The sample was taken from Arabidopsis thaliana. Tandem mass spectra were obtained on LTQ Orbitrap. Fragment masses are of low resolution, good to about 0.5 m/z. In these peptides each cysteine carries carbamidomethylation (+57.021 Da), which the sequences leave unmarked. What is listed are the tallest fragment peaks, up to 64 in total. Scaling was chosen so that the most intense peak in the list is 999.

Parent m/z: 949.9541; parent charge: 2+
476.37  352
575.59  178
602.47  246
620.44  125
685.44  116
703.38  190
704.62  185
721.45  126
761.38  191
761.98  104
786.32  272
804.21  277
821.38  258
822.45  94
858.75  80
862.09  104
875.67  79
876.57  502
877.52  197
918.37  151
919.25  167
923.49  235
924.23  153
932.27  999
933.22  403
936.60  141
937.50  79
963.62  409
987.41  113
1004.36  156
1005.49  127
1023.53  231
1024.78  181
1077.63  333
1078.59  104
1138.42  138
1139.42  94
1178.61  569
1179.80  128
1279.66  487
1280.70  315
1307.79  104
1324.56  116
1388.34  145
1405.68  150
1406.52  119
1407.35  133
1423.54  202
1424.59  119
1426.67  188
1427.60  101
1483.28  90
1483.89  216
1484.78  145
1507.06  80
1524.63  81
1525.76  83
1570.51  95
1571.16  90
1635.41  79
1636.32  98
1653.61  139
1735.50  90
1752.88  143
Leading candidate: GTVASGFTTNSN[Deamidated]GEVTEVK, near certain
Mods: deamidation on N12
Molecular formula: C79H127N21O33
Bonds covered: 13 of 18
From protein: Monodehydroascorbate reductase 2 (MDAR2, Q93WJ8)
Residues the ladder does not order: G1-V3, A4-S5, G13-E14, E17-V18
Peaks accounted for:
476.37,y4
575.59,y5
602.47,b7-18
620.44,b7
703.38,b8-18
721.45,b8
761.38,y7
821.38,y16(2+)
876.57,y8
877.52,y8 13C
936.60,b10
937.50,b10 13C
963.62,y9
1023.53,b11
1077.63,y10
1078.59,y10 13C
1138.42,b12
1139.42,b12 13C
1178.61,y11
1179.80,y11 13C
1279.66,y12
1280.70,y12 13C
1324.56,b14
1405.68,b15-18
1406.52,b15-18 13C
1423.54,b15
1424.59,b15 13C
1426.67,y13
1427.60,y13 13C
1483.89,y14
1484.78,y14 13C
1507.06,b16-18
1524.63,b16
1525.76,b16 13C
1752.88,b18